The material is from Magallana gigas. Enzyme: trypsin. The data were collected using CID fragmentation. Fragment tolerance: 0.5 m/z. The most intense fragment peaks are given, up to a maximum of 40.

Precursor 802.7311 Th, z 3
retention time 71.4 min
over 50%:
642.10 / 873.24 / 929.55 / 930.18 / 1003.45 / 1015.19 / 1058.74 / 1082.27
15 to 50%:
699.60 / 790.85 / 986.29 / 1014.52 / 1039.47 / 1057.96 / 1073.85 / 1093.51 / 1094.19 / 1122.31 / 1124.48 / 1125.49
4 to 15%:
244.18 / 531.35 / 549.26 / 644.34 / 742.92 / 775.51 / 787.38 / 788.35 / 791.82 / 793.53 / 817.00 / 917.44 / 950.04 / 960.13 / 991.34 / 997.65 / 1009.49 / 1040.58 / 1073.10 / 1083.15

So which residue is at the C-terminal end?
That is lysine (K).

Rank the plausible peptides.
YGASGIILFSDPKDYTYGVDPK
Certainty: 99%

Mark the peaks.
{"y2": 244.18, "y11^2+": 642.10, "y12^2+": 699.60, "y13^2+": 742.92, "y15^2+": 873.24, "y16^2+": 929.55, "y17^2+": 986.29, "y18^2+": 1014.52, "y19^2+": 1057.96, "y20^2+": 1093.51, "y21^2+": 1122.31, "b6": 549.26, "b8": 775.51, "b10": 1009.49, "b11": 1124.48, "b20^2+": 1082.27, "b6-H2O": 531.35, "b7-H2O": 644.34, "b20-H2O^2+": 1073.10, "b11 13C": 1125.49}

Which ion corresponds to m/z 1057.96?
That peak, m/z 1057.96, is y19^2+: the last 19 residues (SGIILFSDPKDYTYGVDPK), charge 2+.